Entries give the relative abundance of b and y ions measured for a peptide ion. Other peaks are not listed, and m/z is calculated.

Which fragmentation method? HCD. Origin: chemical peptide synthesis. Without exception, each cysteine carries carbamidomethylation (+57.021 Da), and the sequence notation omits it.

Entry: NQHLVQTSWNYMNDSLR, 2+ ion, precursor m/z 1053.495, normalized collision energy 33
175.119	17	y1
243.109	7	b2
375.235	36	y3
380.168	100	b3
493.252	81	b4
592.320	42	b5
720.379	7	b6
735.345	8	y6
898.409	16	y7
932.444	32	y15++
1012.452	17	y8
1198.531	23	y9
1285.563	42	y10
1386.611	43	y11
1514.669	54	y12
1613.738	44	y13
1726.822	14	y14

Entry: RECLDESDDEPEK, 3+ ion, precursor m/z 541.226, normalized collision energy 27
147.113	16	y1
223.594	12	b3++
276.155	3	y2
280.136	8	b4++
286.151	10	b2
337.650	13	b5++
366.656	3	y6++
373.208	61	y3
402.171	3	b6++
410.172	12	y7++
445.687	6	b7++
446.182	100	b3
502.251	17	y4
559.266	80	b4
617.278	42	y5
674.293	98	b5
732.305	70	y6
738.283	3	b12++
803.335	54	b6
819.337	97	y7
890.367	4	b7
948.379	33	y8
1005.394	3	b8
1063.406	16	y9
1120.421	4	b9

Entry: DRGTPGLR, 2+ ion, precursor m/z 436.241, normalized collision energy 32
175.119	100	y1
264.132	3	b5++
272.135	6	b2
378.727	92	y7++
430.204	6	b4
442.277	20	y4
543.325	4	y5
584.279	12	b6
600.346	26	y6
697.363	13	b7

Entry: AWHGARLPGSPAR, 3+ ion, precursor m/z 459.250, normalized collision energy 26
175.119	10	y1
258.124	6	b2
292.661	5	y6++
395.183	7	b3
396.717	5	b7++
462.772	8	y9++
491.283	89	y10++
559.812	100	y11++
584.315	9	y6

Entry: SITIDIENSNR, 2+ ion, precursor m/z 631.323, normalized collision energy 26
175.119	10	y1
201.123	51	b2
302.171	25	b3
480.741	11	y8++
490.237	13	y4
531.265	25	y9++
619.279	28	y5
732.363	77	y6
847.390	100	y7
960.474	37	y8
1061.522	53	y9

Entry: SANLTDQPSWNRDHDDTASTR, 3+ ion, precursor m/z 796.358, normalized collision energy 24
159.076	11	b2
273.119	41	b3
276.167	7	y2
386.203	21	b4
487.251	16	b5
535.283	6	y5
602.278	6	b6
644.287	9	y11++
650.310	7	y6
730.337	6	b7
765.337	9	y7
829.369	99	y14++
893.399	35	y15++
902.396	6	y8
950.912	54	y16++
1001.436	100	y17++
1057.978	20	y18++
1106.978	7	b20++
1114.999	19	y19++

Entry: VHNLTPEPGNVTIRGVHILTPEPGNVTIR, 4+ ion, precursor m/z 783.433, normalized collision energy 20
175.119	4	y1
237.135	61	b2
351.178	17	b3
378.722	18	y7++
464.262	17	b4
473.243	3	b9++
491.769	72	y9++
542.293	27	y10++
565.309	27	b5
607.995	23	b17+++
645.690	31	b18+++
683.385	43	b19+++
717.067	78	b20+++
756.436	55	y7
780.776	14	y22+++
791.405	8	b7
792.432	25	b22+++
793.426	26	b15++
842.960	5	b16++
856.142	38	y24+++
885.479	5	y8
889.824	21	y25+++
911.490	19	b17++
927.519	10	y26+++
948.510	4	b27+++
965.533	39	y27+++
968.032	9	b18++
982.532	100	y9
1024.574	16	b19++
1075.097	30	b20++
1083.579	26	y10
1170.661	4	y22++
1188.145	4	b22++
1196.663	13	y11
1283.709	3	y24++